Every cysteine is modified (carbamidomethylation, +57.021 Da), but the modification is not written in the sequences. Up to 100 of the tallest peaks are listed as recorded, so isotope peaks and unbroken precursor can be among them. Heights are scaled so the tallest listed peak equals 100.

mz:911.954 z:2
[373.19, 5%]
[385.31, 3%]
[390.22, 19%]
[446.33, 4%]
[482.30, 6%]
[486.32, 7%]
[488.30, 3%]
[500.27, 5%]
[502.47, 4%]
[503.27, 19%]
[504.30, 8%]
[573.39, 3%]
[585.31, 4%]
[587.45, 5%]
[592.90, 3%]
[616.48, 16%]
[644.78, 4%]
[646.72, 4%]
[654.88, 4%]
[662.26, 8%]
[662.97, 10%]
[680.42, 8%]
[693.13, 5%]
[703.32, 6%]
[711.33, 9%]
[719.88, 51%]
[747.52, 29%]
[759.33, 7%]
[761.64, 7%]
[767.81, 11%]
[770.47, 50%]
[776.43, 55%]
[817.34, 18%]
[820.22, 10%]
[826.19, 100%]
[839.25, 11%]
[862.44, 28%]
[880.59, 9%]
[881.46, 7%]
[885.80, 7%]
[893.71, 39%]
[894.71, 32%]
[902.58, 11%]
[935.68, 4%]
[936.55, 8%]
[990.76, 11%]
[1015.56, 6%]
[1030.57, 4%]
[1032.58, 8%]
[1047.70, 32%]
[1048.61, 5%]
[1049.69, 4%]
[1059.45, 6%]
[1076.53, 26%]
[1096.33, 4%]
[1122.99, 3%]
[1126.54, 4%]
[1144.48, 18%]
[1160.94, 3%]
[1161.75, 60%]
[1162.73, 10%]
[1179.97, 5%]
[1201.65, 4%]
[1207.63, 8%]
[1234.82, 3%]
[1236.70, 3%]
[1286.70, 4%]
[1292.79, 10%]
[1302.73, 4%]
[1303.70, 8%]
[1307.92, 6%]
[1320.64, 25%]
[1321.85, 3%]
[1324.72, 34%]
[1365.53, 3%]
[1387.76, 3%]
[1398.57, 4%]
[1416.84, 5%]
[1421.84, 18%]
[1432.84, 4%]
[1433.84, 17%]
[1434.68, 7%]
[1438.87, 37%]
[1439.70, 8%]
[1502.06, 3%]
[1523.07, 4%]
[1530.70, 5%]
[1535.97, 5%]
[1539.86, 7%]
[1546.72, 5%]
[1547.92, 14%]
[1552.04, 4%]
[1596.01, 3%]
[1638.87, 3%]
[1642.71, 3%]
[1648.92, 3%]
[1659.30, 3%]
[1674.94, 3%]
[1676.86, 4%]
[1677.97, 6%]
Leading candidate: GDVINYNGKDMILNEK
P(correct): 0.99
Modifications: none
Molecular formula: C78H127N21O27S
Calculated monoisotopic mass: 1821.8931 Da
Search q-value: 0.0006
Protein: Ribonuclease J 2 (rnj2, Q99UJ7)
Location: 421-436
Species: Staphylococcus aureus
Measured neutral mass: 1821.893 Da
Marked peaks:
- 373.19: y3-NH3
- 385.31: b4
- 390.22: y3
- 482.30: b5-NH3
- 486.32: y4-NH3
- 503.27: y4
- 504.30: y4 M+1
- 616.48: y5
- 662.26: b6
- 662.97: y11²⁺
- 719.88: y12²⁺
- 747.52: y6
- 759.33: b7-NH3
- 776.43: b7
- 826.19: y14²⁺
- 839.25: b15²⁺
- 862.44: y7
- 990.76: y8
- 1030.57: y9-NH3
- 1047.70: y9
- 1076.53: b10
- 1161.75: y10
- 1162.73: y10 M+1
- 1207.63: b11
- 1292.79: a12
- 1302.73: b12-H2O
- 1303.70: b12-NH3
- 1320.64: b12
- 1324.72: y11
- 1416.84: b13-NH3
- 1421.84: y12-NH3
- 1433.84: b13
- 1434.68: b13 M+1
- 1438.87: y12
- 1439.70: y12 M+1
- 1547.92: b14
- 1648.92: a15
- 1676.86: b15

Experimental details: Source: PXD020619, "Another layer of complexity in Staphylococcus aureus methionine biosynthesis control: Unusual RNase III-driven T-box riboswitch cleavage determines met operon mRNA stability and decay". This one is from Staphylococcus aureus subsp. aureus str. Newman. Digestion protease: trypsin. Fragment m/z values are accurate only to about 0.5.